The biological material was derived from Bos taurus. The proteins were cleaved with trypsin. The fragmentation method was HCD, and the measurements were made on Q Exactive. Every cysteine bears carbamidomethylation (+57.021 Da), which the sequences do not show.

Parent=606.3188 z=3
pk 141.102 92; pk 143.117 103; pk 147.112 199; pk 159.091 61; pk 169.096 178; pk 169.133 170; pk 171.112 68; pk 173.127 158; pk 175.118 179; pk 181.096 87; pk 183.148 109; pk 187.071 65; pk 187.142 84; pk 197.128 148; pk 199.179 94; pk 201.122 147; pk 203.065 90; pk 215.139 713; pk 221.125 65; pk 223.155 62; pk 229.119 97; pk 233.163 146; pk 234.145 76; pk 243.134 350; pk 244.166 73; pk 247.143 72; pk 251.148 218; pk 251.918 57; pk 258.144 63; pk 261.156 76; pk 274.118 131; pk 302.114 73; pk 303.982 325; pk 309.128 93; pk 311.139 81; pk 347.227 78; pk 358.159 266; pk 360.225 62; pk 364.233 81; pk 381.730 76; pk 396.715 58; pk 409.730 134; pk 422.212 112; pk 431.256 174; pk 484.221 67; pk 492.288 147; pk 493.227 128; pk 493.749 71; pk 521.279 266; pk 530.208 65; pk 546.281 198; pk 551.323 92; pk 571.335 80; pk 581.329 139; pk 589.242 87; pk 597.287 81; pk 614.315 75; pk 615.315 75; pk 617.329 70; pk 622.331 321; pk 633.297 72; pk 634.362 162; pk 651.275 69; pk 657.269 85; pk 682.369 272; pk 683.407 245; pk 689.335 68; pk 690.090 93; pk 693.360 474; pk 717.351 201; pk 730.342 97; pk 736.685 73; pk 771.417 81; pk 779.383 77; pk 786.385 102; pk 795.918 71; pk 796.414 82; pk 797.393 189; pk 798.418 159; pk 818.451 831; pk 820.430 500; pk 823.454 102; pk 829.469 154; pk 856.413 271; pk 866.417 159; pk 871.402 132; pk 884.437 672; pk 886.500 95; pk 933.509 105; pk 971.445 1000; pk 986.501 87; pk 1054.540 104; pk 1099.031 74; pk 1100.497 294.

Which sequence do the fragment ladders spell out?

Precursor neutral mass is 1815.935 Da (m/z 606.3188, charge state 3+).

y series, reading in from the C-terminus, initial value water plus a proton (19.018):
y1 147.112: +128.094 = K
y2 234.145: +87.033 = S
y3 347.227: +113.082 = L/I
y5 581.329: +234.102 = a gap that could be A + Y, or F + S, or H + P
y6 682.369: +101.040 = T
y7 797.393: +115.024 = D
y8 884.437: +87.044 = S
y10 1054.540: +170.103 = a gap that could be A + V, or G + L/I
End of the y ladder to MH+: 762.40 = a stretch of undetermined residues

The b ions, taken from the N-terminus, build up from a proton (1.007):
b? 309.128: +308.121 = a stretch of undetermined residues
b? 422.212: +113.084 = L/I
b? 521.279: +99.067 = V
b? 634.362: +113.083 = L/I
b? 820.430: +186.068 = a gap that could be W, or A + D, or E + G
b? 933.509: +113.079 = L/I

Across the two ladders, b 634.362 to the complement of y 1054.540: 129.05 = E
Across the two ladders, b 820.430 to the complement of y 1054.540: 57.02 = G

These singly charged ions give only part of the sequence: <308.121>LVLEGLSDT<234.102>LSK. Mass does not tell L from I, so L stands for either.

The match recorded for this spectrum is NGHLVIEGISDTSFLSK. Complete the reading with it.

The gap of 308.121 is NGH, calculated 308.123.
The gap of 234.102 is SF, calculated 234.100.
Total: 1815.937 Da calculated, 1815.935 Da from the precursor.

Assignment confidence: high
Peak assignments:
m/z 147.112: y1
m/z 234.145: y2
m/z 258.144: int(GIS)
m/z 309.128: b3
m/z 347.227: y3
m/z 422.212: b4
m/z 521.279: b5
m/z 581.329: y5
m/z 617.329: b6-NH3
m/z 634.362: b6
m/z 682.369: y6
m/z 779.383: y7-H2O
m/z 797.393: y7
m/z 820.430: b8
m/z 823.454: y15 2+
m/z 866.417: y8-H2O
m/z 884.437: y8
m/z 933.509: b9
m/z 1054.540: y10